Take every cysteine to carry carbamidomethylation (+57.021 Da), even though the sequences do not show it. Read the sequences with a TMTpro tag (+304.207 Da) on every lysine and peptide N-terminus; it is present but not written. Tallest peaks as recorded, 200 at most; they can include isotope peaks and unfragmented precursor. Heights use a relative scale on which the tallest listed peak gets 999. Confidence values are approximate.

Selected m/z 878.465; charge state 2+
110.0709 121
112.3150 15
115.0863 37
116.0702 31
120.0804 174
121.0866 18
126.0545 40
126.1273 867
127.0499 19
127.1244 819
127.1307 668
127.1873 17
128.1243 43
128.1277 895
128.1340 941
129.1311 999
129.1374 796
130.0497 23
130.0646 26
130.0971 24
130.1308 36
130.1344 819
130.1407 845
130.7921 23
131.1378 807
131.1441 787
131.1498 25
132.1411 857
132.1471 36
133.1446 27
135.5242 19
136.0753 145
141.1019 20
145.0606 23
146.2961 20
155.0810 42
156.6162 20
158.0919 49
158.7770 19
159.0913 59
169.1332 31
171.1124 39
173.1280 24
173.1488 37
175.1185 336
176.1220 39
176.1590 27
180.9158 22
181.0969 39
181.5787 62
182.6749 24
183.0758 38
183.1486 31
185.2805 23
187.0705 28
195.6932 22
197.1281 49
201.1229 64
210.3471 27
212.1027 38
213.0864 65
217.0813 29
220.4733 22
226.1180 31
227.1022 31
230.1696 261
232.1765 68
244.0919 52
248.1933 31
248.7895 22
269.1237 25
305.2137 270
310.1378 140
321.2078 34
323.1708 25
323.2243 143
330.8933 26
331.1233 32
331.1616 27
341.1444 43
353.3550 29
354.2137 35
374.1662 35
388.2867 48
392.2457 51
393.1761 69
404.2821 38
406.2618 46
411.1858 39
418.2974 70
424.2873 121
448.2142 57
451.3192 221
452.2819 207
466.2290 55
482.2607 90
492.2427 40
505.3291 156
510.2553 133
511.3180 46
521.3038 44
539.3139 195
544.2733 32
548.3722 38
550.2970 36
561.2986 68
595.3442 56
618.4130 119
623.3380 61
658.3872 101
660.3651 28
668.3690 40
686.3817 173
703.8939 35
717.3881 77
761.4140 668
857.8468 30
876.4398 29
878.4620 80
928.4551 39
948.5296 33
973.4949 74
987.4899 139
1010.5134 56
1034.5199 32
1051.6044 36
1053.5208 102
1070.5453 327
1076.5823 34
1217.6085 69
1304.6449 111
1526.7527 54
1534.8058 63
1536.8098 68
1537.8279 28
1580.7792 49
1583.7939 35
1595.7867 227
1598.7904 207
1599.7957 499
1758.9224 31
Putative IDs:
1) FSFPPDTVIGSER (99%)
Calculated monoisotopic mass: 1754.9164 Da; Bonds covered: 10 of 12; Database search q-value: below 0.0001; Observed mass: 1754.915 Da
Identified fragments: reporter ion = 129.1311 | reporter ion = 128.1340 | reporter ion = 128.1277 | reporter ion = 126.1273 | reporter ion = 132.1411 | reporter ion = 130.1407 | reporter ion = 130.1344 | reporter ion = 127.1244 | reporter ion = 131.1378 | reporter ion = 129.1374 | reporter ion = 131.1441 | reporter ion = 127.1307 | y7 = 761.4140 | y1 = 175.1185 | y10 = 1070.5453 | intact tag = 305.2137 | b1 = 452.2819 | b2 = 539.3139 | Imm-F = 120.0804 | b3 = 686.3817 | internal PPD = 310.1378 | internal PPDTV = 510.2553 | a1 = 424.2873 | y12 = 1304.6449 | y10-NH3 = 1053.5208 | a3 = 658.3872 | prec++ = 878.4620 | y9 = 973.4949 | y11 = 1217.6085 | y5 = 561.2986 | internal PPDTVI = 623.3380 | y4 = 448.2142 | y1-NH3 = 158.0919 | a2 = 511.3180 | b2-H2O = 521.3038 | reporter ion = 128.1243 | b3-H2O = 668.3690 | internal PPDT = 411.1858 | y1 13C = 176.1220 | reporter ion = 132.1471 | reporter ion = 130.1308 | y3-NH3 = 374.1662 | y5-NH3 = 544.2733 | y8 = 876.4398 | y6 = 660.3651 | reporter ion = 133.1446 | reporter ion = 131.1498

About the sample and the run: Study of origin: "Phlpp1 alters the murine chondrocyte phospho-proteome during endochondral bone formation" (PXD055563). The sample comes from Mus musculus. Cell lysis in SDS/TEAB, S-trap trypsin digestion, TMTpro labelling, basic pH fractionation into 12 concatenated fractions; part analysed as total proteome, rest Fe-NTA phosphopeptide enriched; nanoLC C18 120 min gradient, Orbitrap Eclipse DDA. Sample conditions: material: chondrocytes; extract: total protein (unenriched); fraction: 09. The sample was digested using trypsin.